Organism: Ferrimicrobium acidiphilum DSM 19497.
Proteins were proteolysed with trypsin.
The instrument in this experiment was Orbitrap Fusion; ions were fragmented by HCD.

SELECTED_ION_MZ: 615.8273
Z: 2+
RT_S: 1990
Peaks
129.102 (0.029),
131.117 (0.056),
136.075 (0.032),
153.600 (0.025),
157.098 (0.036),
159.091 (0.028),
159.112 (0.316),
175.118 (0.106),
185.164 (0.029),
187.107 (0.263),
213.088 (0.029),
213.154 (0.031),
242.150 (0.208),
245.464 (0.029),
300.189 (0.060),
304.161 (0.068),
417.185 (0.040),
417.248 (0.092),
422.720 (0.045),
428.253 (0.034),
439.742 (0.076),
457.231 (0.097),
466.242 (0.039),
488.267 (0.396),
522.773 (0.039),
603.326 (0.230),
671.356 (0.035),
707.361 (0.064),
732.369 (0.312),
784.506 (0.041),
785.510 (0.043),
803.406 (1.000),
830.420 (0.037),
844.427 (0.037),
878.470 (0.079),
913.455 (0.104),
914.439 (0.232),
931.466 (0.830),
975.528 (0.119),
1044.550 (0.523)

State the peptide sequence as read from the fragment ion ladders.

A neutral mass of 1229.640 Da follows from the precursor at m/z 615.8273 with charge 2+.

Series: y; read from: C-terminus; start: water plus a proton (19.018):
y1 175.118: +156.100 = R
y2 304.161: +129.043 = E
y3 417.248: +113.087 = L/I
y4 603.326: +186.078 = W
y5 732.369: +129.043 = E
y6 803.406: +71.037 = A
y7 931.466: +128.060 = Q
y8 1044.550: +113.084 = L/I
Between the last y ion and the whole peptide (MH+): 186.10 = possibly W, or S + V (order not shown)

Reading from the N-terminal end, the b series starts at a proton (1.007):
b2 187.107: +186.100 = possibly S + V (order not shown)
b3 300.189: +113.082 = L/I
b4 428.253: +128.064 = Q

That gives [gap 186.100]LQAEWLER; these steps do not settle the rest. Each L may be isoleucine.

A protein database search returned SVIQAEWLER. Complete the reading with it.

Gap 186.100 -> SV (186.100)
Its calculated mass is 1229.640 Da, and the precursor gives 1229.640.

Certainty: high
What each peak is:
803.406,y6
931.466,y7
1044.550,y8
159.112,a2
732.369,y5
187.107,b2
914.439,y7-NH3
603.326,y4
242.150,internal IQ
175.118,y1
913.455,y7-H2O
457.231,y7-H2O++
417.248,y3
304.161,y2
300.189,b3
466.242,y7++
522.773,y8++
428.253,b4
159.091,immonium W